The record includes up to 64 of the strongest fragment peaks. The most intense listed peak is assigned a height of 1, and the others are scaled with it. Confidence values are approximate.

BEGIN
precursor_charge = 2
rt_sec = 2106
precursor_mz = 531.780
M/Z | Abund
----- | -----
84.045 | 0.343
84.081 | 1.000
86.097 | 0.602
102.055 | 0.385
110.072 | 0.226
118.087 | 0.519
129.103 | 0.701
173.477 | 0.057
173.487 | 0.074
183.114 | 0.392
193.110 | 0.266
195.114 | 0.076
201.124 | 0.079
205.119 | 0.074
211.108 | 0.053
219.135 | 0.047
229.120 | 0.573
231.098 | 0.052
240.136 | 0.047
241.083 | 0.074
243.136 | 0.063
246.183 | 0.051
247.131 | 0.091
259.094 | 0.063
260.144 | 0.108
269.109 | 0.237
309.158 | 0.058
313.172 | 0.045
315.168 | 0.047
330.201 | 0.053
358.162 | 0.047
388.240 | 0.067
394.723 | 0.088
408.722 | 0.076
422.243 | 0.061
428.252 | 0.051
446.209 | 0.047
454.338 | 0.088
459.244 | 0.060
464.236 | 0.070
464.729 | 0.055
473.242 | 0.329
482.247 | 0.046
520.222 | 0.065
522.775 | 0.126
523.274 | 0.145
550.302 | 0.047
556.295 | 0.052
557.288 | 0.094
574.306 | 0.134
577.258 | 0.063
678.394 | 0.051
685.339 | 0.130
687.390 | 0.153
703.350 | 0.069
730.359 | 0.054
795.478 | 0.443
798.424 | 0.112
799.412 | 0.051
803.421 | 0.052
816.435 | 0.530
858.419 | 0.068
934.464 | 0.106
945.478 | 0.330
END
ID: KMKADLEEV
Match confidence: confident, 99%
Elemental formula: C45H79N11O16S | Calculated mass: 1061.5427 Da | Share of listed intensity explained: 62% | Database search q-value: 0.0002 | Protein match: Kinesin-like protein KIF15 (KIF15, Q9NS87) | Protein positions: 1265-1273 | Residues whose order the peaks leave open: A4-D5
Ion assignments: [(84.045, "imm. E-H2O"), (84.081, "imm. K-NH3"), (86.097, "imm. L/I"), (102.055, "imm. E"), (118.087, "y1"), (229.120, "y2-H2O"), (231.098, "int. EE-CO"), (241.083, "int. EE-H2O"), (243.136, "int. LE"), (247.131, "y2"), (259.094, "int. EE"), (260.144, "b2"), (315.168, "int. KAD"), (358.162, "y3-H2O"), (388.240, "b3"), (408.722, "b7^2+"), (428.252, "int. KADL"), (446.209, "int. MKAD"), (464.236, "b8-H2O^2+"), (464.729, "b8-NH3^2+"), (473.242, "b8^2+"), (522.775, "precursor-H2O^2+"), (523.274, "precursor-NH3^2+"), (556.295, "b5-H2O"), (574.306, "b5"), (687.390, "b6"), (798.424, "b7-H2O"), (799.412, "b7-NH3"), (803.421, "y7"), (816.435, "b7"), (934.464, "y8"), (945.478, "b8")]

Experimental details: Sampled organism(s): Homo sapiens. HLA-I complexes from SK-N-MC/HLA-A*02:01 cells were immunoprecipitated (bb7.2 then w6/32) and acid-eluted. Peptides were fractionated on monolithic C18 RP-HPLC into pools, then analysed label-free on an Orbitrap Fusion. Recorded for this sample: run type: fraction series; strain: SK-N-MC expressing HLA-A*02:01; material: cells; health: Ewing sarcoma; treatment: interferon gamma; dose: 100 IU/mL; time: 24 h; extract: HLA class I peptides (bb7.2 immunoprecipitation); fraction: 5. The workflow contained no protease digestion step. Instrument: Orbitrap Fusion; fragmentation: HCD.